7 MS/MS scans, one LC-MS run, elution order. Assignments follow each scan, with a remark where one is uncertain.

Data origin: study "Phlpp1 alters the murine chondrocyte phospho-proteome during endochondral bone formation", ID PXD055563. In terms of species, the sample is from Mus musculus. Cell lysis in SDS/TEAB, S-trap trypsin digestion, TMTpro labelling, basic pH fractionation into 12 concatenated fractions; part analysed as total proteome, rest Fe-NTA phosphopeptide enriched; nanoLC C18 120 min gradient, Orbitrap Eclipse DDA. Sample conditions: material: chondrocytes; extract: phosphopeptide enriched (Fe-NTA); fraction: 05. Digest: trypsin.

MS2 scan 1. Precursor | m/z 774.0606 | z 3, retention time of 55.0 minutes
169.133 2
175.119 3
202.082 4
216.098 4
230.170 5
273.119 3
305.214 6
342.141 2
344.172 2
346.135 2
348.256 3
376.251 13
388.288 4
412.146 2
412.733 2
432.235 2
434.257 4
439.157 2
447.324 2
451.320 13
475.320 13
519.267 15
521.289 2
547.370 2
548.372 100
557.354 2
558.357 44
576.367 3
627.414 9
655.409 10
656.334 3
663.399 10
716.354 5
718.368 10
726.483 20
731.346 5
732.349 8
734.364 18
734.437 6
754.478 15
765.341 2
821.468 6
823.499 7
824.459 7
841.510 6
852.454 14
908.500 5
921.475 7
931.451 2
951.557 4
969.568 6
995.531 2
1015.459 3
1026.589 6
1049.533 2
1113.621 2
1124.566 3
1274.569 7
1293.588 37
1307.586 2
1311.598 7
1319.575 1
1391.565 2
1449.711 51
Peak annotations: y1 = 451.320, y2 = 548.372, y3 = 663.399, y4 = 734.437, y5 = 821.468, y6 = 908.500, y7 = 995.531, b1 = 376.251, b2 = 475.320, b3 = 656.334, b5 = 852.454, b8 = 1124.566, b3-H3PO4 = 558.357, b4-H3PO4 = 655.409, b5-H3PO4 = 754.478, b6-H3PO4 = 841.510, b6-H2O = 921.475, b7-H3PO4 = 969.568, b7-H2O = 1049.533, b8-H3PO4 = 1026.589, b9-H3PO4 = 1113.621, a1 = 348.256, a2 = 447.324, a5 = 824.459, int SN = 202.082, int SQ = 216.098, int SQG = 273.119, int GSNS = 346.135, cleaved tag = 305.214
Candidates: {"[TMTpro]-AVT[Phospho]PVSQGSNSSSADPK[TMTpro]": "99%"}
Mass error: -0.2 ppm; Bond coverage: 12 of 16; Protein match: B-cell CLL/lymphoma 9 protein (Bcl9, Q9D219); Protein positions: 313-329; Neutral mass: 2319.160 Da; Stretches of unproven order: P4-V5, S6-G8, S9-N10

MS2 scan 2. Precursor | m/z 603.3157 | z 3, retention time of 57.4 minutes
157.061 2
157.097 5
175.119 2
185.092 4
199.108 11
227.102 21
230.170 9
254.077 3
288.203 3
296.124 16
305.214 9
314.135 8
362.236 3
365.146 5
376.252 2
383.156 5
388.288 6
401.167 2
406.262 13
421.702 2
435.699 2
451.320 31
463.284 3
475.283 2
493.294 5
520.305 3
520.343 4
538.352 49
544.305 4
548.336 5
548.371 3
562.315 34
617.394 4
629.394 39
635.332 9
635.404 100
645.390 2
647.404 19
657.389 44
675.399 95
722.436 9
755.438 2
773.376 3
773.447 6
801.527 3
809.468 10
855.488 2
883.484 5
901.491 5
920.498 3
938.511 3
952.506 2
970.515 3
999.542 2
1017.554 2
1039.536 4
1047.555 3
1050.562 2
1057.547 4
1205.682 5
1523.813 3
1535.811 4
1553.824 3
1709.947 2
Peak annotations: y1 = 451.320, y2 = 538.352, y3 = 635.404, y4 = 722.436, y5 = 809.468, y6 = 938.511, b1 = 406.262, b2 = 493.294, b4 = 773.376, y2-H2O = 520.343, y3-H2O = 617.394, y6-H2O = 920.498, y7-H2O = 1017.554, b2-H2O = 475.283, b3-H3PO4 = 562.315, b4-H3PO4 = 675.399, b6-H3PO4 = 901.491, int SP-CO = 157.097, int SP = 185.092, int PE-CO = 199.108, int PE = 227.102, int PES-H2O = 296.124, int PES = 314.135, int PESS = 401.167, cleaved tag = 305.214
Candidates: {"[TMTpro]-TSS[Phospho]LPESSPSK[TMTpro]": "98%"}
Mass error: -0.5 ppm; Bond coverage: 9 of 10; Protein match: LIM domain and actin-binding protein 1 (Lima1, Q9ERG0); Protein positions: 365-375; Neutral mass: 1806.925 Da; Stretches of unproven order: S3-L4

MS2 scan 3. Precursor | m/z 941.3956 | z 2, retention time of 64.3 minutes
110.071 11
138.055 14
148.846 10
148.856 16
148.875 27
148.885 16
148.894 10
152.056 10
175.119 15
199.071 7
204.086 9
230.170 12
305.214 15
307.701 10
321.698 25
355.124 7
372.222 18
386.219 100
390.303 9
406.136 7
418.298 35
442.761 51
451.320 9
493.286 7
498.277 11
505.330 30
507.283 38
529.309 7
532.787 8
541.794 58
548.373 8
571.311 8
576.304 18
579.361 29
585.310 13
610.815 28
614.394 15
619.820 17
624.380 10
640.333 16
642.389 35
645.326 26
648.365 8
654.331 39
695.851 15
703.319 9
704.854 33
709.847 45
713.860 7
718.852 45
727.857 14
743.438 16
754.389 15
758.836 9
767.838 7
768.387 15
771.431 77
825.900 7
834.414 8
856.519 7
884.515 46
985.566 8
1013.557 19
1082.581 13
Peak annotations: b1 = 418.298, b2 = 505.330, b3 = 642.389, b4 = 771.431, b5 = 884.515, b6 = 1013.557, b6^2 = 507.283, b3-H2O = 624.380, b6-H2O^2 = 498.277, b7-H3PO4 = 1082.581, b7-H3PO4^2 = 541.794, b8-H3PO4^2 = 585.310, a1 = 390.303, a3 = 614.394, a4 = 743.438, a5 = 856.519, a6 = 985.566, Imm-H = 110.071, cleaved tag = 305.214
Candidates: {"[TMTpro]-ISHELES[Phospho]SSS[Phospho]EVN": "60%", "[TMTpro]-ISHELES[Phospho]SS[Phospho]SEVN": "30%"}
The site of the modification is ambiguous.
Protein match: Osteopontin (Spp1, P10923); Protein positions: 282-294; Neutral mass: 1880.777 Da

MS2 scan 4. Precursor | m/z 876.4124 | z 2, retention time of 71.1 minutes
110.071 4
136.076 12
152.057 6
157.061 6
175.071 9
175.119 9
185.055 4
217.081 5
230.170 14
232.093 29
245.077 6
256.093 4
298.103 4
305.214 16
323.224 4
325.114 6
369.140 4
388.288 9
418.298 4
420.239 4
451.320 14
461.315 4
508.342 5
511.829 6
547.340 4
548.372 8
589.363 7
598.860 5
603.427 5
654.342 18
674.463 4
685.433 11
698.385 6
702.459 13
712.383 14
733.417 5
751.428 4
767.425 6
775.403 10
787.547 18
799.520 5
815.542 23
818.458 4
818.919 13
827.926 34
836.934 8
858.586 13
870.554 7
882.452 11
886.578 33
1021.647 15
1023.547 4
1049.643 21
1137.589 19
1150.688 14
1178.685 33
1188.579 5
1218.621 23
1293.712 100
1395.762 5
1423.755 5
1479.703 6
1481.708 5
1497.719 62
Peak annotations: b1 = 461.315, b4 = 702.459, b5 = 815.542, b6 = 886.578, b7 = 1049.643, b8 = 1178.685, b9 = 1293.712, y2-H3PO4 = 175.071, y3-H3PO4 = 232.093, b4-NH3 = 685.433, a3 = 603.427, a4 = 674.463, a5 = 787.547, a6 = 858.586, a7 = 1021.647, a8 = 1150.688, Imm-Y = 136.076, cleaved tag = 305.214
Candidates: {"[TMTpro]-RGIAIAYEDEGS[Phospho]S": "85%", "[TMTpro]-RGIAIAYEDEGSS[Phospho]": "10%"}
The site of the modification is ambiguous.
Mass error: +0.2 ppm; Bond coverage: 7 of 12; Protein match: 2-(3-amino-3-carboxypropyl)histidine synthase subunit 2 (Dph2, Q9CR25); Protein positions: 477-489; Neutral mass: 1750.810 Da; Stretches of unproven order: G2-A4, E10-S13

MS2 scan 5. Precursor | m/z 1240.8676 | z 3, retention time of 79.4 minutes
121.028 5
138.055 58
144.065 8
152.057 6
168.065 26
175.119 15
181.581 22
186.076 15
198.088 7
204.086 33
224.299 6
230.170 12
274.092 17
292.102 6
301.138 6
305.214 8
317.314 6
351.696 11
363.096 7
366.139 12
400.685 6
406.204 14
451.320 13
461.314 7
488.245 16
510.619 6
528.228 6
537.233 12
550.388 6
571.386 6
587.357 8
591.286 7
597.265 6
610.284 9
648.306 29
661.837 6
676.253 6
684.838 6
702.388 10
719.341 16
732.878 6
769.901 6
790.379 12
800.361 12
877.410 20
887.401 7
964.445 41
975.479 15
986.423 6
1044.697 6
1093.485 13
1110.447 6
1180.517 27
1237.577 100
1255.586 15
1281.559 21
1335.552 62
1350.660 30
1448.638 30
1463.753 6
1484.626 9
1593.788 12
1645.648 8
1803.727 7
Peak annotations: y1 = 175.119, y4 = 406.204, y6 = 591.286, y7 = 648.306, y8 = 719.341, y9 = 790.379, y10 = 877.410, y11 = 964.445, y12 = 1093.485, y13 = 1180.517, y14 = 1281.559, b1 = 461.314, b4 = 800.361, b4^2 = 400.685, b7^2 = 537.233, b9 = 1335.552, b10 = 1448.638, b3-H3PO4 = 587.357, b4-H3PO4 = 702.388, b4-H3PO4^2 = 351.696, b7-H3PO4 = 975.479, b7-H3PO4^2 = 488.245, b7-H2O^2 = 528.228, b9-H3PO4 = 1237.577, b10-H3PO4 = 1350.660, b11-H3PO4 = 1463.753, b13-H2O^2 = 887.401, int C[Carbamidomethyl]SD = 363.096, cleaved tag = 305.214
Candidates: {"[TMTpro]-RGS[Phospho]DASDFDLLETQSAC[Carbamidomethyl]SDTSESSAAGGQGSSR": "99%"}
Mass error: -0.1 ppm; Bond coverage: 16 of 32; Protein match: Microtubule-actin cross-linking factor 1, isoforms 6/7 (Macf1, Q69ZZ9); Protein positions: 3245-3277; Neutral mass: 3719.581 Da; Stretches of unproven order: G2-D4, A5-D7, F8-D9, L11-D19, G28-Q29, G30-S32

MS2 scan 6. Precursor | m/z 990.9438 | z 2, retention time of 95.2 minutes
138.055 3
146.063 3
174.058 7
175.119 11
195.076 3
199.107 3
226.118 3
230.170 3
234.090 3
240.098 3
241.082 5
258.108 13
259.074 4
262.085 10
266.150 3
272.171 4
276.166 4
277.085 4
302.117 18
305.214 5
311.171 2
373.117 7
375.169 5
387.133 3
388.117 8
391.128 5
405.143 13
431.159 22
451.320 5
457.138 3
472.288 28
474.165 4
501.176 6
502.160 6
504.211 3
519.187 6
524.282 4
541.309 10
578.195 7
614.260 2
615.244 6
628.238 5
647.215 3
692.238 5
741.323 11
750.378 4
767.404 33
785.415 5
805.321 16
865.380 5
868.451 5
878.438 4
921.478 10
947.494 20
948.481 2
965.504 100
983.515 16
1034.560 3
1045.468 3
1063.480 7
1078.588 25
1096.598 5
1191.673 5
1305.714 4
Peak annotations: y1 = 175.119, y2 = 276.166, y4 = 472.288, y7 = 865.380, y9 = 1063.480, b1 = 174.058, b2 = 302.117, b3 = 431.159, b4 = 578.195, b5 = 692.238, b6 = 805.321, y5-H3PO4 = 541.309, y7-H3PO4 = 767.404, y8-H3PO4 = 868.451, y9-H3PO4 = 965.504, y9-H2O = 1045.468, y10-H3PO4 = 1078.588, y11-H3PO4 = 1191.673, y12-H3PO4 = 1305.714, b5-CH4SO = 628.238, b6-CH4SO = 741.323, a1 = 146.063, int PT = 199.107, int M[Oxidation]N-CO = 234.090, int QE-H2O = 240.098, int QE = 258.108, int EM[Oxidation]-H2O = 259.074, int M[Oxidation]N = 262.085, int EM[Oxidation] = 277.085, int EM[Oxidation]N-H2O = 373.117, int M[Oxidation]NL = 375.169, int QEM[Oxidation]-H2O = 387.133, int EM[Oxidation]N = 391.128, int QEM[Oxidation] = 405.143, int EM[Oxidation]NL = 504.211, int QEM[Oxidation]N = 519.187
Candidates: {"[Acetyl]-MQEM[Oxidation]NLLPTPES[Phospho]PVTR": "99%"}
Mass error: -0.2 ppm; Bond coverage: 11 of 15; Protein match: 26S proteasome regulatory subunit 6A (Psmc3, O88685); Protein positions: 1-16; Neutral mass: 1979.873 Da; Stretches of unproven order: P8-T9, P10-S12, P13-V14

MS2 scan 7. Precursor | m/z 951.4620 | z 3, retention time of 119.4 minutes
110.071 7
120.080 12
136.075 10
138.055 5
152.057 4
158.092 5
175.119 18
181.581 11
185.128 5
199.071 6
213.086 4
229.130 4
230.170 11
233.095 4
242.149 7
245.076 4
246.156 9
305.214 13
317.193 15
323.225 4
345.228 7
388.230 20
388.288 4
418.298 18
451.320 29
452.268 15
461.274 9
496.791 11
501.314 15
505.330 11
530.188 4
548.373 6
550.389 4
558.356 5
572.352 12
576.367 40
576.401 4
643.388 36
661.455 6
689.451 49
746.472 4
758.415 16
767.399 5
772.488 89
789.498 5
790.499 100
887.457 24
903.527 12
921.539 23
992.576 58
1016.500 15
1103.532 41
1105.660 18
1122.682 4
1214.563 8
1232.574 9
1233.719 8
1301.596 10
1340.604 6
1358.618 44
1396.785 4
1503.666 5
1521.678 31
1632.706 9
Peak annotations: y1 = 175.119, y2 = 246.156, y3 = 317.193, y4 = 388.230, y5 = 501.314, y6 = 572.352, y7 = 643.388, y8 = 758.415, y9 = 887.457, y10 = 1016.500, y11 = 1103.532, y12 = 1232.574, b1 = 418.298, b2 = 505.330, b3 = 576.367, b4 = 689.451, b5 = 790.499, b6 = 921.539, b7 = 992.576, b8 = 1105.660, b9 = 1233.719, b10 = 1396.785, y1-NH3 = 158.092, y2-NH3 = 229.130, y12-H2O = 1214.563, y13-H3PO4 = 1301.596, y14-H3PO4 = 1358.618, y15-H3PO4 = 1521.678, b3-H2O = 558.356, b5-H2O = 772.488, b6-H2O = 903.527, a3 = 548.373, a4 = 661.455, int AI = 185.128, int TM = 233.095, int LQ = 242.149, int ED = 245.076, Imm-Y = 136.075, cleaved tag = 305.214
Candidates: {"[TMTpro]-LSAITMALQYGS[Phospho]ESEEDAALAAAR": "99%"}
Mass error: +0.2 ppm; Bond coverage: 22 of 23; Protein match: Protein polybromo-1 (Pbrm1, Q8BSQ9); Protein positions: 342-365; Neutral mass: 2851.364 Da; Stretches of unproven order: G11-S12